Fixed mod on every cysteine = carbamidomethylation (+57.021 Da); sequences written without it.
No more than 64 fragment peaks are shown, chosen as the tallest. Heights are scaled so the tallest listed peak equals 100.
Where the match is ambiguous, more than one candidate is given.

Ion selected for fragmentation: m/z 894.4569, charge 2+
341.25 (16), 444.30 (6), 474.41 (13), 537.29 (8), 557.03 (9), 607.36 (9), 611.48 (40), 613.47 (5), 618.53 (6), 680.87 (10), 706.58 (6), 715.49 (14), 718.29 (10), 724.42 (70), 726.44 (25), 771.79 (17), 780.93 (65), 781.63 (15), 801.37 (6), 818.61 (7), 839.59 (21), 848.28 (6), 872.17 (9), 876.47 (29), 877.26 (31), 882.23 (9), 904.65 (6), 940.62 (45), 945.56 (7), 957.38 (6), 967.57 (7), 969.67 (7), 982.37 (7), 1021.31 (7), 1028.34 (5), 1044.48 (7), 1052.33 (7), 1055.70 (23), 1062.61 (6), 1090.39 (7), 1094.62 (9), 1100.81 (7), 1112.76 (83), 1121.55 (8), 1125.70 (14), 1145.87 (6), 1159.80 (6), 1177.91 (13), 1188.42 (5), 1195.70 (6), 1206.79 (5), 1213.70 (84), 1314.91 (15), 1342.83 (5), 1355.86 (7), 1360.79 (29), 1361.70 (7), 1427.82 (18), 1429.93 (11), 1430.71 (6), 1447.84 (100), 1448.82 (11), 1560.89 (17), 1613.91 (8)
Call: NLISFTGDTLDHLWR
Reliability: 99%
Close rivals: n/a
Formula: C81H122N22O24
Error: -0.6 ppm
Matched intensity: 69%
Backbone bonds with an ion: 13 of 14
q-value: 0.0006
Protein match: N-acetylglucosamine-6-phosphate deacetylase (nagA, A0A0H3K7G5)
Position in protein: 330-344
Precursor neutral mass: 1786.899 Da
Order taken from the database: N1-L2
Assigned peaks: b3 = 341.25, y3 = 474.41, y9²⁺ = 557.03, y10²⁺ = 607.36, y4 = 611.48, y11²⁺ = 680.87, b7-H2O = 715.49, y12²⁺ = 724.42, y5 = 726.44, y13²⁺ = 780.93, y6 = 839.59, y7 = 940.62, y8 = 1055.70, b10 = 1062.61, y9-H2O = 1094.62, y9 = 1112.76, b11-H2O = 1159.80, y10-H2O = 1195.70, y10 = 1213.70, y11-H2O = 1342.83, y11 = 1360.79, y11 isotope = 1361.70, b13 = 1427.82, y12 = 1447.84, y12 isotope = 1448.82, y13 = 1560.89, b14 = 1613.91

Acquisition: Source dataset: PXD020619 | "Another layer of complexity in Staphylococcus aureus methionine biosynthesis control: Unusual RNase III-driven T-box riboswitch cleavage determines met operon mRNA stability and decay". Biological source: Staphylococcus aureus subsp. aureus str. Newman. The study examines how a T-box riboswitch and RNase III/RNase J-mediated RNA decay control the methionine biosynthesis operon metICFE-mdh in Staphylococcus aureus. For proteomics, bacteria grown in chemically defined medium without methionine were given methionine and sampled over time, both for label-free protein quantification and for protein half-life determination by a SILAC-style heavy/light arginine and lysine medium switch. Conditions of this sample: strain: Newman; material: cells; medium: chemically defined medium without methionine; treatment: methionine addition after methionine deprivation; dose: 10 mM methionine. Digestion: trypsin. Fragments were measured at unit resolution, so match them within 0.5 m/z.